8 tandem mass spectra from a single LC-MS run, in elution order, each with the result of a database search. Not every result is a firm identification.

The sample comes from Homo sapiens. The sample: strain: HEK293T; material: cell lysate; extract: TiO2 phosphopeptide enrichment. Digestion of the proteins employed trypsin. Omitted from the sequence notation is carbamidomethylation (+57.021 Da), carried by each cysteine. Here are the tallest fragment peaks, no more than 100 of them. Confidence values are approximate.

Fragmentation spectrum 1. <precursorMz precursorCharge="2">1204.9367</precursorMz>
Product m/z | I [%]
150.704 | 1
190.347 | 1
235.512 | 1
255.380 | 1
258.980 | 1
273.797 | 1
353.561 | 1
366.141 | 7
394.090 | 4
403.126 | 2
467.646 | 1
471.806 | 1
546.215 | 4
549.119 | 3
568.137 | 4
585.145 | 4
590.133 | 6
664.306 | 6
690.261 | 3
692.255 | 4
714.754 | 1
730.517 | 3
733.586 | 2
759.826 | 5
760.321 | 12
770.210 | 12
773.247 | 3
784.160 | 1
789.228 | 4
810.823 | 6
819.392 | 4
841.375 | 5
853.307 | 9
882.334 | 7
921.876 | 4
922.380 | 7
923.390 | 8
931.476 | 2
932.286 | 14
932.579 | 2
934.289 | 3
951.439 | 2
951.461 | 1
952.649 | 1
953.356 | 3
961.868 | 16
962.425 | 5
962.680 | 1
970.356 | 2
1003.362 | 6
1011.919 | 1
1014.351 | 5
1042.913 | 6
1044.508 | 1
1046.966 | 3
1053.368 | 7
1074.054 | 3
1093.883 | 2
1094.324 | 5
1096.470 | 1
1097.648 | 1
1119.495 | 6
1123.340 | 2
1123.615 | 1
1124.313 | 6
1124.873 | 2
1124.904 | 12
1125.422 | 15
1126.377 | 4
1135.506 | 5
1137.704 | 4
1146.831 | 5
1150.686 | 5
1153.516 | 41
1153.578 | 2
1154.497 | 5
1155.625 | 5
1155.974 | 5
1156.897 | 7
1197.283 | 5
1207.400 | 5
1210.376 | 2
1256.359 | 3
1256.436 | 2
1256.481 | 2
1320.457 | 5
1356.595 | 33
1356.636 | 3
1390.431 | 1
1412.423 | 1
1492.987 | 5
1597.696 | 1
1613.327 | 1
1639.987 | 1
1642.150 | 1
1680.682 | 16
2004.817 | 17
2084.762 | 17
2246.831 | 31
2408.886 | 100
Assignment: not identified
Neutral mass: 2407.859 Da

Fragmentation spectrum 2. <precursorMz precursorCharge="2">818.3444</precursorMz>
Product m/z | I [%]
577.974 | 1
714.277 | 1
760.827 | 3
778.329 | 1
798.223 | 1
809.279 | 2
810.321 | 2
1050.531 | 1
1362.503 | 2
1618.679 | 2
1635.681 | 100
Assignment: DY(ph)RDAQEFAADVR, 60%
Neutral mass: 1634.674 Da
Peak annotations: 760.83: y12(2+), 1362.50: b11, 1635.68: prec

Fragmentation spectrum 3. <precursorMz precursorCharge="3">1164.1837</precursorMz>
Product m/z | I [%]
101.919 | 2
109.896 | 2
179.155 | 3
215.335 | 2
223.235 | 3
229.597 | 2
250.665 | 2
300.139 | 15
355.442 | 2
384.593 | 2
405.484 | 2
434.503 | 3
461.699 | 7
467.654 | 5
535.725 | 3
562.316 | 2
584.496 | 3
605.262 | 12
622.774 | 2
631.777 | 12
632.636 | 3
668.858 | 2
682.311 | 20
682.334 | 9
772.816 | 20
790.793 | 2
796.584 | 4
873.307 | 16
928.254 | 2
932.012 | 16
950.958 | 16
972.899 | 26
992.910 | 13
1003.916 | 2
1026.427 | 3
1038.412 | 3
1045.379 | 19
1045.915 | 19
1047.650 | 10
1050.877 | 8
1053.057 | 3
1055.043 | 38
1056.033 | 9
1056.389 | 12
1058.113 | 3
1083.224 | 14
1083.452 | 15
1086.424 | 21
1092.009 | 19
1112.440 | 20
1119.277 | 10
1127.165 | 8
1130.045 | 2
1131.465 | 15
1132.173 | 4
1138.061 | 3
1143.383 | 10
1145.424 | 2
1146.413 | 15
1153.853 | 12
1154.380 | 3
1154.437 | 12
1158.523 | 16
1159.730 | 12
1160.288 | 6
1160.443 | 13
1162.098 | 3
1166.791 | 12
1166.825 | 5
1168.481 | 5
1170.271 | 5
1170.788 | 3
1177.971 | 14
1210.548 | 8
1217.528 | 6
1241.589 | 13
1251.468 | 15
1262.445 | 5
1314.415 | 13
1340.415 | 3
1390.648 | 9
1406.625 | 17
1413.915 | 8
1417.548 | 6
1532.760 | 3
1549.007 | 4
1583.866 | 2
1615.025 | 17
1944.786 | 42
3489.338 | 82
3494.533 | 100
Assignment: not identified
Neutral mass: 3489.529 Da

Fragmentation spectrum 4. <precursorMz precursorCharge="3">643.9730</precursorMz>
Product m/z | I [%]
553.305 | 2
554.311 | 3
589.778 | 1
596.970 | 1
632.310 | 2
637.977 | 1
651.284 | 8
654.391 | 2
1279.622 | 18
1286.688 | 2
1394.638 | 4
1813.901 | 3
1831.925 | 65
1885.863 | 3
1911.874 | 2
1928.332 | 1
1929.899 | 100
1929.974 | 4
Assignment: not identified
Neutral mass: 1928.897 Da

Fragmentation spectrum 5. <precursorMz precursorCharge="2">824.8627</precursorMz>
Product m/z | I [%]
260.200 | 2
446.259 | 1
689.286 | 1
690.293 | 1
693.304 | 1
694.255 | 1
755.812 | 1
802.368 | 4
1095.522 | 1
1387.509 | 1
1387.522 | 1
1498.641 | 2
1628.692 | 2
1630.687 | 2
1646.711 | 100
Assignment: none found
Neutral mass: 1647.711 Da

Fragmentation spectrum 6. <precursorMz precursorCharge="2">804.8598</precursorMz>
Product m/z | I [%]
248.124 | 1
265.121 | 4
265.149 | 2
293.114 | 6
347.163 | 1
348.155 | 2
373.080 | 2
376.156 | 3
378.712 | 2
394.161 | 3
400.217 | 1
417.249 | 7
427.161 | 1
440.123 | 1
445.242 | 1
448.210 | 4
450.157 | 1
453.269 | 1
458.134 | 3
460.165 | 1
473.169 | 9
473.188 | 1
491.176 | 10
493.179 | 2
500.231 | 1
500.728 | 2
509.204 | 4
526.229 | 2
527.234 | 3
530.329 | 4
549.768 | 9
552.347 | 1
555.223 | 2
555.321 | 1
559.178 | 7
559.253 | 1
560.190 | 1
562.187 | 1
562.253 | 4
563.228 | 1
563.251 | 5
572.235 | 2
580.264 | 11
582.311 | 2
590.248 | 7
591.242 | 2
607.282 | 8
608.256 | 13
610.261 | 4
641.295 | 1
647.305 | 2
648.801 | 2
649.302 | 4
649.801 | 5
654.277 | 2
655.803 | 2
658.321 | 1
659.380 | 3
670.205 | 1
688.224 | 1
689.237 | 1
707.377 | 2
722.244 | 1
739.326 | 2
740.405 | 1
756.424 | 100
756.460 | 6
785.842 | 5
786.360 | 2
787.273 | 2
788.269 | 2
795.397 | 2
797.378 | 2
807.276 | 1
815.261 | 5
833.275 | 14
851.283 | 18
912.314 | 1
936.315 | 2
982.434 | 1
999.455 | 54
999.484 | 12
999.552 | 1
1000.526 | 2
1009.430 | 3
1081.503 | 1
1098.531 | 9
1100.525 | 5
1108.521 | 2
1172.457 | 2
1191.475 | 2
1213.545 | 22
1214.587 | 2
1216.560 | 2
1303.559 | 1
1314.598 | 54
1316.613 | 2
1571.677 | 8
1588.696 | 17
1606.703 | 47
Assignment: unidentified
Neutral mass: 1607.705 Da

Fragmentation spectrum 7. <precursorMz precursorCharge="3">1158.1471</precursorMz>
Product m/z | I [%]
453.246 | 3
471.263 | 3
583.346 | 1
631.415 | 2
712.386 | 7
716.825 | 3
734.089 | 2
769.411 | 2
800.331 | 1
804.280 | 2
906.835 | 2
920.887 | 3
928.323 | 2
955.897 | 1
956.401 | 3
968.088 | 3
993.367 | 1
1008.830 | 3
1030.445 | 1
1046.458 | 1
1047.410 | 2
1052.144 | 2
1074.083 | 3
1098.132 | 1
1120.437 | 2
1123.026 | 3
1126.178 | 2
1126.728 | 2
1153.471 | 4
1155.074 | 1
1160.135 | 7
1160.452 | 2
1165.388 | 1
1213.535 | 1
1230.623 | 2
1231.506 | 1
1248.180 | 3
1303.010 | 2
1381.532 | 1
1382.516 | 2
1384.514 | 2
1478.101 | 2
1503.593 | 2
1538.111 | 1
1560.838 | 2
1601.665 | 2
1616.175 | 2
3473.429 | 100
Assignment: unassigned
Neutral mass: 3471.419 Da

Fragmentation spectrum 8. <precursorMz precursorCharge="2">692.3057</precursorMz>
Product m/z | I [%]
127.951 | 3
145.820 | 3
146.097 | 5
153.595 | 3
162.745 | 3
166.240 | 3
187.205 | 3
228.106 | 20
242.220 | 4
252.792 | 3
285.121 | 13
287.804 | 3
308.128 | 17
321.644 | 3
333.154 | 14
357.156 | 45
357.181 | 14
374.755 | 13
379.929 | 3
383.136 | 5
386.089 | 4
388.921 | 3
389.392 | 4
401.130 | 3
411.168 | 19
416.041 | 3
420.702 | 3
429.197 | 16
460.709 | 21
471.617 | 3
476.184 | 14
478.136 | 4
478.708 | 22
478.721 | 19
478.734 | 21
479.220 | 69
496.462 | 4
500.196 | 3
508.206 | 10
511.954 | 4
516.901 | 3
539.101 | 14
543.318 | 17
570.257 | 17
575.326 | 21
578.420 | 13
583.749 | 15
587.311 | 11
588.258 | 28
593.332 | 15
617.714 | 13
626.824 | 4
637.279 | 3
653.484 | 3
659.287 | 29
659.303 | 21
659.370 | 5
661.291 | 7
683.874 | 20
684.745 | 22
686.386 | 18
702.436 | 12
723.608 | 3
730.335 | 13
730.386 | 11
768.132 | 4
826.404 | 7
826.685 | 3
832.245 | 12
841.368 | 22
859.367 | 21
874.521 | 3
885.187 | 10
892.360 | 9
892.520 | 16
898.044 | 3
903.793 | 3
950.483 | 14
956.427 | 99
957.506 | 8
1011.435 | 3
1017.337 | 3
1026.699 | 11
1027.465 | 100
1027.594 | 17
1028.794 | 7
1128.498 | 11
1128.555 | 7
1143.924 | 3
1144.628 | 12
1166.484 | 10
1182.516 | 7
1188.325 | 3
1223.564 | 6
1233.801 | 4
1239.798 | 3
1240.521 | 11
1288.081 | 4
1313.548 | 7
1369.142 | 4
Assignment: not identified
Neutral mass: 1382.597 Da